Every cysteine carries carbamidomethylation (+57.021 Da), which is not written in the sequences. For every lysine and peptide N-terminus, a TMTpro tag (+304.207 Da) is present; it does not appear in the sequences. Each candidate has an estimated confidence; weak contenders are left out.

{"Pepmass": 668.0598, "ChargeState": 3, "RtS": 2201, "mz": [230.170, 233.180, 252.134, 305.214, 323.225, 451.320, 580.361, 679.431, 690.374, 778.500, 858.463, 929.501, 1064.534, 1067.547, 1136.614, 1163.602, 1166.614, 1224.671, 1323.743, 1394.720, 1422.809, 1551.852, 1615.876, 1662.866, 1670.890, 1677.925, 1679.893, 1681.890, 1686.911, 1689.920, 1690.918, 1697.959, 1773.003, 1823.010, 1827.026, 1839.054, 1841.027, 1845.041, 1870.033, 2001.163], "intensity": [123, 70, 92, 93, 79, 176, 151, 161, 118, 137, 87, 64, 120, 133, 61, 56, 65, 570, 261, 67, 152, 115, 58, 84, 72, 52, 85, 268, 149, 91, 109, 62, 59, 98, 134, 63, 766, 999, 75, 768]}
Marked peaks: 451.32 [y1]; 580.36 [y2]; 679.43 [y3]; 778.50 [y4]; 1136.61 [y7]; 1224.67 [b5]; 1323.74 [b6]; 1422.81 [b7]; 1551.85 [b8]; 305.21 [whole tag]
Proposed peptides:
  KEENDVVEK (99%)
Elemental formula: C69[13C]21H151N15[15N]6O28
Calculated monoisotopic mass: 2001.1564 Da
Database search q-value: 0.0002

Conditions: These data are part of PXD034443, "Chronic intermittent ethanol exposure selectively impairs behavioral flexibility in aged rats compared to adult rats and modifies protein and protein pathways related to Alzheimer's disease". The sample was prepared from Rattus norvegicus. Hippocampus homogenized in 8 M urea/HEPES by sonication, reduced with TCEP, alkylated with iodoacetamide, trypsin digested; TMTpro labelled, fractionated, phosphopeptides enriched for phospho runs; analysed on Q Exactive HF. Sample conditions: material: hippocampus; time: aged (70 weeks old at start); tmt mix: ethanol gavage and water gavage rats; fraction: 21. Peptides were produced with trypsin as the protease. Tandem mass spectra were obtained on Q Exactive HF.